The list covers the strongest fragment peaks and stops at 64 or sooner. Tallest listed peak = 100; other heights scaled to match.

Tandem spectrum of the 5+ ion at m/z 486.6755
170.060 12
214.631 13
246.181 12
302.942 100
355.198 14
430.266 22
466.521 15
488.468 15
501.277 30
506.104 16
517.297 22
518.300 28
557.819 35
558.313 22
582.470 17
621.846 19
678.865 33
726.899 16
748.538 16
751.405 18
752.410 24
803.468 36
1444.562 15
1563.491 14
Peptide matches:
1) KKKEQMIDLQNLLTTQSPSVK [0.90]
Elemental formula: C105H185N29O34S
Theoretical neutral mass: 2428.3359 Da
Error: +2.1 ppm
Intensity explained: 34%
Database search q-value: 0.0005
From protein: U3 small nucleolar RNA-associated protein 14 homolog A (UTP14A, Q9BVJ6)
Species: Homo sapiens
Measured neutral mass: 2428.341 Da
Residues whose order the peaks leave open: K1-D8, L12-Q16, P18-S19, V20-K21
Peak identities: [(246.18, "y2"), (430.27, "y4"), (517.30, "y5"), (501.28, "b8^2"), (557.82, "b9^2"), (621.85, "b10^2"), (678.87, "b11^2"), (726.90, "b12-NH3^2")]

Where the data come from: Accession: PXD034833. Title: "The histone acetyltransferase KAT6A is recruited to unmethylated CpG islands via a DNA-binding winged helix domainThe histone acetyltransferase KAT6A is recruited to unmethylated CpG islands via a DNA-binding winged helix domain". Material from Homo sapiens was analysed. Protease used: trypsin. Instrument: Q Exactive HF, HCD.